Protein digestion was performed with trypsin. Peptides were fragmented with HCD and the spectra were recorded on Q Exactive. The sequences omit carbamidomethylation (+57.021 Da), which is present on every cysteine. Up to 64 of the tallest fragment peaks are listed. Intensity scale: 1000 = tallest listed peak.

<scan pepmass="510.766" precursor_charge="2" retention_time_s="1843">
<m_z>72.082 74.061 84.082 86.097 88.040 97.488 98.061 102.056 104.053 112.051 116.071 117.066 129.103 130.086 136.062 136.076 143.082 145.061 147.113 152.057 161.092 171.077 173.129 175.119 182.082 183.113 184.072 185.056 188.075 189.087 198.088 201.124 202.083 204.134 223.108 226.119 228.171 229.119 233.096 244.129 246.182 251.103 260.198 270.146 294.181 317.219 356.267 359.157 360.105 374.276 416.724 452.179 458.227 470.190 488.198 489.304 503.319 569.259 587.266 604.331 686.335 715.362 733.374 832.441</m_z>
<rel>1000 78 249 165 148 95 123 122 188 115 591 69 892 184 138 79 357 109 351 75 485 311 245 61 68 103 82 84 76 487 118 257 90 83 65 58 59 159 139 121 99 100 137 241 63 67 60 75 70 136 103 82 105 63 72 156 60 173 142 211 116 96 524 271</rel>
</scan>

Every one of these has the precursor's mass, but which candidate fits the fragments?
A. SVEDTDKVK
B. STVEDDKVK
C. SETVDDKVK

B
Count of matched b and y ions: 4 for A, 9 for B and 5 for C.

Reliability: 0.99
Annotation: 72.08 = immonium V | 129.10 = y1-H2O | 733.37 = y6 | 189.09 = b2 | 161.09 = a2 | 147.11 = y1 | 171.08 = b2-H2O | 832.44 = y7 | 201.12 = internal TV | 84.08 = immonium K-NH3 | 173.13 = internal TV-CO | 270.15 = b3-H2O | 604.33 = y5 | 130.09 = y1-NH3 | 229.12 = internal VE | 489.30 = y4 | 88.04 = immonium D | 374.28 = y3 | 102.06 = immonium E | 244.13 = internal DK | 458.23 = internal DDKV | 183.11 = internal TV-H2O | 416.72 = y7^2 | 246.18 = y2 | 715.36 = y6-H2O | 74.06 = immonium T | 359.16 = internal DDK | 488.20 = internal EDDK | 360.11 = internal EDD | 356.27 = y3-H2O | 228.17 = y2-H2O